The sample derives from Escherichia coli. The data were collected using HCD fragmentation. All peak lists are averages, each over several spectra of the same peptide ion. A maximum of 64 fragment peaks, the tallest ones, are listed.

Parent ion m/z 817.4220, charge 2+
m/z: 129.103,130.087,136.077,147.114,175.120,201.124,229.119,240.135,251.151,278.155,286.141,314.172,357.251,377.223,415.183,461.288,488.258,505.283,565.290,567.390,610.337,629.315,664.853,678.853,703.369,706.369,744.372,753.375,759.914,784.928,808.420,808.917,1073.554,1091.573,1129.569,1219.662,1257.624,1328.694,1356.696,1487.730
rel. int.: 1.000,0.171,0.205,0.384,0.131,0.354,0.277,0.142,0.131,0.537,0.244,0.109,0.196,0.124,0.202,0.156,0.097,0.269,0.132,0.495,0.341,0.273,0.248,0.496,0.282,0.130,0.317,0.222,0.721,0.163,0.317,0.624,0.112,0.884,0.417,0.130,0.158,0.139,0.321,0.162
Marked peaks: 147.114 = y1+ | 278.155 = y2+ | 377.223 = y3+ | 505.283 = y4+ | 1091.573 = y9+ | 1219.662 = y10+ | 610.337 = y10++ | 703.369 = y12++ | 759.914 = y13++ | 229.119 = b2+ | 286.141 = b3+ | 415.183 = b4+ | 1129.569 = b10+ | 565.290 = b10++ | 1257.624 = b11+ | 629.315 = b11++ | 1356.696 = b12+ | 678.853 = b12++ | 1487.730 = b13+ | 744.372 = b13++ | 129.103 = y1-H2O+ | 130.087 = y1-NH3+ | 488.258 = y4-NH3+ | 1073.554 = y9-H2O+ | 201.124 = a2+ | 1328.694 = a12+ | 808.420 = precursor-H2O++ | 808.917 = precursor-NH3++
Suggested sequence: DLGEKPFRADQVMK - near certain
Intensity explained: 80% | Bonds covered: 9 of 13 | From protein: Dual-specificity RNA methyltransferase RlmN (rlmN, P36979) | Taxon: Escherichia coli | Order not shown by the fragments: P6-D10